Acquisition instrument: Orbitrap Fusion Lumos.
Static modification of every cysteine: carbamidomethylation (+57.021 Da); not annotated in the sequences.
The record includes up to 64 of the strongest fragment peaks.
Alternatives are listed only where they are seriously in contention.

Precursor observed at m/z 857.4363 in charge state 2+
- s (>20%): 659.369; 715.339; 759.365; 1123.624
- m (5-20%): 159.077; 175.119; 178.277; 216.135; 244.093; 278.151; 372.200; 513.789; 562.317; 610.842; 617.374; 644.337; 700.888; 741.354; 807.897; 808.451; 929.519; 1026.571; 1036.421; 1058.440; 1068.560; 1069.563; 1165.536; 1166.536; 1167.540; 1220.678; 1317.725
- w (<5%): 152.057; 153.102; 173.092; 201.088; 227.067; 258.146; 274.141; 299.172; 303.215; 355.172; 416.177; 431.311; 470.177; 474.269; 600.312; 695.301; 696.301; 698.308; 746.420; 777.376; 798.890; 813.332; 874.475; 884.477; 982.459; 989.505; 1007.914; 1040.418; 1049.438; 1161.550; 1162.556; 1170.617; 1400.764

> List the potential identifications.
* SKT(ph)PPPPPQTAQTKR [99%]

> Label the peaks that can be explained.
y1+	175.119
b2+	216.135
b3-H3PO4+	299.172
y2+	303.215
y9++	513.789
y10++	562.317
y11++	610.842
y12++	659.369
y13-H3PO4++	700.888
precursor-H3PO4++	808.451
y8+	929.519
y9+	1026.571
y10+	1123.624
b11-NH3+	1165.536
b11-NH3+ iso1	1166.536
y11+	1220.678
y12+	1317.725
y13-H3PO4+	1400.764

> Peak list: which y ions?
y1, y2, y8, y9, y10, y11 and y12.

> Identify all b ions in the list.
b2.

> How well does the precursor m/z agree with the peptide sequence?
The theoretical value, m/z 857.4378, yields a relative error of -1.8 ppm.

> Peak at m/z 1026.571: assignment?
m/z 1026.571 represents y9+, namely the last 9 residues (PPQTAQTKR), charge 1+.